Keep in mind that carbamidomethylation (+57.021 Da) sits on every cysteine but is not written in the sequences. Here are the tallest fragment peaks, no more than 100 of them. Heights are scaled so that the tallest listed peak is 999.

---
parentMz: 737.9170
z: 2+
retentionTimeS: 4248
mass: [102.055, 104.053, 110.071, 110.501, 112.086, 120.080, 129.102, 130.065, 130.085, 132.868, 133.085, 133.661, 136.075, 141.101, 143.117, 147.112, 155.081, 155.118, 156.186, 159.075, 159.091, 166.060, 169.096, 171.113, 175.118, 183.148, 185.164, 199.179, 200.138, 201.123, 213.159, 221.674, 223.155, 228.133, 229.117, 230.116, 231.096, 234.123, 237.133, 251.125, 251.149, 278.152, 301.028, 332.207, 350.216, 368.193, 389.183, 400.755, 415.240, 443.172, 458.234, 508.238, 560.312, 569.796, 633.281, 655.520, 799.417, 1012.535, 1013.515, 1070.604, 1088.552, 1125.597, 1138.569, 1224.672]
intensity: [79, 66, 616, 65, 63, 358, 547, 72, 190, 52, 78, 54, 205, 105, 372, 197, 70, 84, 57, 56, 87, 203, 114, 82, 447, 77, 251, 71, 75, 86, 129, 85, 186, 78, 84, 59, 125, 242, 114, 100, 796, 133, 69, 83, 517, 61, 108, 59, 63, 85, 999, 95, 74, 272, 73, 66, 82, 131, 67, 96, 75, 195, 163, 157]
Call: LHVLNVLLDPADR
Estimated probability: 0.99
Also possible: none found
Molecular formula: C66H111N19O19
Theoretical neutral mass: 1473.8304 Da
Error: -7.4 ppm
Backbone bonds with an ion: 6 of 12
Protein: Pyruvate decarboxylase (cfp, A0A0K2GF34)
Organism: Nitrospira moscoviensis
What each peak is:
- 175.118: y1
- 458.234: y4
- 799.417: y7
- 1012.535: y9
- 1224.672: y11
- 251.149: b2
- 350.216: b3
- 332.207: b3-18
- 560.312: b5-17
- 223.155: a2
- 110.071: imm H
- 112.086: imm R-17

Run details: Sample origin: Nitrospira moscoviensis. Recorded for this sample: run type: fraction series; strain: M-1; genome: NZ_CP011801.1; material: cells; medium: NOB mineral salts medium with nitrite; setting: membrane bioreactor, steady state; extract: soluble protein fraction, high pH reversed-phase fractionated; fraction: high pH fraction 6. The peptides result from digestion with trypsin. Which instrument? Q Exactive.